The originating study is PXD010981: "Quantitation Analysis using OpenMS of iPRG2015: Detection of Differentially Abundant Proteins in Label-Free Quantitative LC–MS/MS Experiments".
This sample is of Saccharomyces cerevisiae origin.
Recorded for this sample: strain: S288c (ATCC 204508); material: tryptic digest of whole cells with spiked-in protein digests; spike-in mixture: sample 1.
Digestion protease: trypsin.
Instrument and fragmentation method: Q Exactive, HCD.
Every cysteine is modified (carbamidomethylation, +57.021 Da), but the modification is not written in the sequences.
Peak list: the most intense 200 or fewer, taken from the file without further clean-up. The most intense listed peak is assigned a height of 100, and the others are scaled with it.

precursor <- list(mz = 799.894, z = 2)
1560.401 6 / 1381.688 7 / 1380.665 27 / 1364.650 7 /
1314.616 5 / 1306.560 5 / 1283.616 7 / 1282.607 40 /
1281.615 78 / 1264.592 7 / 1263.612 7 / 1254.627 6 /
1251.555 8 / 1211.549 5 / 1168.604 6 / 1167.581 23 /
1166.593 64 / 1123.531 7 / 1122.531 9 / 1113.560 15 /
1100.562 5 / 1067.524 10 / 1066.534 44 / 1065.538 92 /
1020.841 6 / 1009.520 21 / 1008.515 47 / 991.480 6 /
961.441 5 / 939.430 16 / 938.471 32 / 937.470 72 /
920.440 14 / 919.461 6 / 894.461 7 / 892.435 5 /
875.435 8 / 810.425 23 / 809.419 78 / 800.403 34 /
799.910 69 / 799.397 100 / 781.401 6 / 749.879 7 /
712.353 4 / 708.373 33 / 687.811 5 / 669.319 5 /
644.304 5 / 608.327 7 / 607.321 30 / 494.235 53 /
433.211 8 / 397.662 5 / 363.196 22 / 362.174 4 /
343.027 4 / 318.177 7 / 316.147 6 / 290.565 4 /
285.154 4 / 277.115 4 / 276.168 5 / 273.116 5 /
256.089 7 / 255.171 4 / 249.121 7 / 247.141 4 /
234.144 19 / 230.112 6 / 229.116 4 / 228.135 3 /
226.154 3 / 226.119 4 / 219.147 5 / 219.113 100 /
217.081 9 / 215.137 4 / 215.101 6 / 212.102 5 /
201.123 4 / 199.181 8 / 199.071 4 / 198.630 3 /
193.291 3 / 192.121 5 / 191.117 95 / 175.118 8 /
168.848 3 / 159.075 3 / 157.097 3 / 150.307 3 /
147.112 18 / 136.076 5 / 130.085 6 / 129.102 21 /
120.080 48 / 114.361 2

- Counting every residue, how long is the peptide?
  Length: 15 residues.

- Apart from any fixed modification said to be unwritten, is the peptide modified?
  Negative.

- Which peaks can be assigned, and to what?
  m/z 175.118: y1 +R
m/z 276.168: y2 +T
m/z 363.196: y3 +S
m/z 494.235: y4 +M
m/z 607.321: y5 +I
m/z 708.373: y6 +T
m/z 809.419: y7 +T
m/z 937.470: y8 +Q
m/z 1008.515: y9 +A
m/z 1065.538: y10 +G
m/z 1166.593: y11 +T
m/z 1281.615: y12 +D
m/z 1380.665: y13 +V
m/z 219.113: b2 +AF
m/z 318.177: b3 +V
m/z 433.211: b4 +D
m/z 919.461: y8-H2O
m/z 920.440: y8-NH3
m/z 991.480: y9-NH3
m/z 1263.612: y12-H2O
m/z 1264.592: y12-NH3
m/z 644.304: b7-H2O
m/z 191.117: a2
m/z 159.075: int. TG
m/z 199.071: int. DT-H2O
m/z 212.102: int. QT-H2O
m/z 215.101: int. VD
m/z 215.137: int. TI
m/z 217.081: int. DT
m/z 230.112: int. QT
m/z 362.174: int. FVD
m/z 120.080: imm F
m/z 192.121: a2 M+1
m/z 608.327: y5 M+1
m/z 810.425: y7 M+1
m/z 938.471: y8 M+1
m/z 1009.520: y9 M+1
m/z 1066.534: y10 M+1
m/z 1282.607: y12 M+1
m/z 1283.616: y12 M+2

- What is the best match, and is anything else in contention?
  AFVDTGAQTTIMSTR
Estimated confidence: 0.99
Could also be: none

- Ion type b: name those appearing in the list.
  b2, b3 and b4.

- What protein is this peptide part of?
  DNA damage-inducible protein 1 (DDI1, P40087), residues 217 to 231.

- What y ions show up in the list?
  y1, y2, y3, y4, y5, y6, y7, y8, y9, y10, y11, y12 and y13.

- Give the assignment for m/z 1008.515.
  The ion y9 accounts for m/z 1008.515: the last 9 residues (AQTTIMSTR), charge 1+.